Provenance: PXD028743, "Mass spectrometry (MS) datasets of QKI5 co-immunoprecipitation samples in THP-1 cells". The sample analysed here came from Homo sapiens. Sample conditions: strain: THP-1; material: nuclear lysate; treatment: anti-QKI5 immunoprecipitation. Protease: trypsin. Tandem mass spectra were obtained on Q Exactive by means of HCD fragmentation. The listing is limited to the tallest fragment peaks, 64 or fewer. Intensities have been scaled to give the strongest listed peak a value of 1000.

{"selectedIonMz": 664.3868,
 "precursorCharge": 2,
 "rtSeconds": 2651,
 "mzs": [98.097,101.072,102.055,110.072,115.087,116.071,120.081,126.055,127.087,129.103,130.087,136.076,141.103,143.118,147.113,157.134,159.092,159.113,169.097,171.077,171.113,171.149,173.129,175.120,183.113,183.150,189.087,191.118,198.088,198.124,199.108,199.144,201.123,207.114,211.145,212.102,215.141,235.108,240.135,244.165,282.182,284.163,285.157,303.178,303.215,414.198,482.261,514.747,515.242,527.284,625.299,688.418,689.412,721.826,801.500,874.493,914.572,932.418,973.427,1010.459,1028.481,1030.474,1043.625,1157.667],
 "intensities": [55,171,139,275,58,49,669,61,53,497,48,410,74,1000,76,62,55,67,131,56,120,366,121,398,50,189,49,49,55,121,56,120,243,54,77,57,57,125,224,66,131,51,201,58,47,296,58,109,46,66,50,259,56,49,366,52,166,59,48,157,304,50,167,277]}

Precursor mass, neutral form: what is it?
Mass (neutral) 1326.759 Da, computed as (m/z − 1.00728) × 2.

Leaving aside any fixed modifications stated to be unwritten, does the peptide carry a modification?
Yes, list carbamidomethylation on the N-terminus.

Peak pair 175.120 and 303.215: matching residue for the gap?
Between the peaks lies a gap of 128.095, matching lysine (K), for which the residue mass is 128.095.

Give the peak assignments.
- immonium E, 102.055
- a(1), 143.118
- b(1), 171.113
- y(1), 175.120
- b(2), 285.157
- y(2), 303.215
- b(3), 414.198
- b(4), 527.284
- y(6), 688.418
- y(7), 801.500
- y(9), 1043.625
- y(10), 1157.667

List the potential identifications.
#1 (cam)-INEILSNALKR (85%)

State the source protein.
Heterogeneous nuclear ribonucleoprotein M (HNRNPM, P52272), residues 372 to 382.

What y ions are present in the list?
y1, y2, y6, y7, y9 and y10.